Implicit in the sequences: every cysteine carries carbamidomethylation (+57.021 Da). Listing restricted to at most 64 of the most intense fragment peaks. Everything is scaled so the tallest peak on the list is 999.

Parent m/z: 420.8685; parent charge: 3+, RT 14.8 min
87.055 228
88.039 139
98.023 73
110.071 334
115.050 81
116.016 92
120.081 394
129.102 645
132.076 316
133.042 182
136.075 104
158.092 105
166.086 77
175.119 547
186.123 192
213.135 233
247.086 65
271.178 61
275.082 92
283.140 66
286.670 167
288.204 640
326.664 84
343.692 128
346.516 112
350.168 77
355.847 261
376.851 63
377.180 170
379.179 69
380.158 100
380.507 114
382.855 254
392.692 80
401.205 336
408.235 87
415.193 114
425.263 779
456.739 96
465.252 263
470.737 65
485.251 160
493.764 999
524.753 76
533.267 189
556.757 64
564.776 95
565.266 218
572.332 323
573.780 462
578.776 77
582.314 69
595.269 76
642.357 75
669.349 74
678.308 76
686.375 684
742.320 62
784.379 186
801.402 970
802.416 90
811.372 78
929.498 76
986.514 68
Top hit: NCGKDNFHLR
Match confidence: 99%
Modified residues: only the fixed ones; Precursor error: +0.6 ppm; Cleavages seen: 9 of 9; Protein: Ribosomal protein RPL10 (RPL10, A0A125YSQ4); Location: 79-88; Species: Toxoplasma gondii; Neutral mass: 1259.584 Da; Order taken from the database: none
Peak identities:
87.055 228 a1
88.039 139 immonium D
98.023 73 unassigned
110.071 334 immonium H
115.050 81 unassigned
116.016 92 unassigned
120.081 394 immonium F
129.102 645 unassigned
132.076 316 unassigned
133.042 182 immonium C(cam)
136.075 104 unassigned
158.092 105 y1-NH3
166.086 77 unassigned
175.119 547 y1
186.123 192 GK internal
213.135 233 y3++
247.086 65 a2
271.178 61 y2-NH3
275.082 92 b2
283.140 66 unassigned
286.670 167 y4++
288.204 640 y2
326.664 84 unassigned
343.692 128 y5++
346.516 112 unassigned
350.168 77 unassigned
355.847 261 unassigned
376.851 63 unassigned
377.180 170 unassigned
379.179 69 unassigned
380.158 100 unassigned
380.507 114 unassigned
382.855 254 y9+++
392.692 80 y6-NH3++
401.205 336 y6++
408.235 87 y3-NH3
415.193 114 precursor-NH3+++
425.263 779 y3
456.739 96 y7-NH3++
465.252 263 y7++
470.737 65 unassigned
485.251 160 y8-NH3++
493.764 999 y8++
524.753 76 unassigned
533.267 189 unassigned
556.757 64 unassigned
564.776 95 y9-H2O++
565.266 218 y9-NH3++
572.332 323 y4
573.780 462 y9++
578.776 77 unassigned
582.314 69 unassigned
595.269 76 unassigned
642.357 75 unassigned
669.349 74 y5-NH3
678.308 76 unassigned
686.375 684 y5
742.320 62 unassigned
784.379 186 y6-NH3
801.402 970 y6
802.416 90 unassigned
811.372 78 unassigned
929.498 76 y7
986.514 68 y8

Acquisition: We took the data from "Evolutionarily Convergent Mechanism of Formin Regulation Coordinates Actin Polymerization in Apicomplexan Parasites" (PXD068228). Sample origin: Toxoplasma gondii ME49. Sample details: strain: ME49; extract: in-gel tryptic digest. Digestion protease: trypsin. Analysis was carried out on Orbitrap Eclipse.